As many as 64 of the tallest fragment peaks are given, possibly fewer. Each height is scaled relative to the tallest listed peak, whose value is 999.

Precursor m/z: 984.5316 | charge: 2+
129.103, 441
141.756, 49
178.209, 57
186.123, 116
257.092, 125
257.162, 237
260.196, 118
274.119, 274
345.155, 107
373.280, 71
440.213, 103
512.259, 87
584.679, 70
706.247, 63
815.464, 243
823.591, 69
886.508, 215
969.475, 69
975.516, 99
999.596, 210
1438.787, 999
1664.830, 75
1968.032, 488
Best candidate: AW(ox)AGKPENVLAGQQELIK (prob. 0.40)
Measured neutral mass: 1967.049 Da
Peaks accounted for: 260.196 (y2 +IK), 373.280 (y3 +L), 815.464 (y7), 886.508 (y8 +A), 1438.787 (y13), 274.119 (b2 +AW(ox)), 345.155 (b3 +A), 969.475 (b9), 129.103 (y1-H2O), 512.259 (b5-H2O), 975.516 (precursor-H2O++), 186.123 (internal GK), 257.162 (internal AGK), 440.213 (internal PENV)

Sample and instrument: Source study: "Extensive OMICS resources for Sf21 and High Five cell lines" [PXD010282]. The study's record names Spodoptera frugiperda and Trichoplusia ni. Conditions of this sample: strain: High Five; material: cells; extract: tryptic peptides, high pH reversed-phase prefractionated; method: MaxQuant Andromeda peak list, HCD FTMS. Protein cleavage by trypsin. Processing: isotope clusters collapsed and converted to charge 1; other peaks left as measured.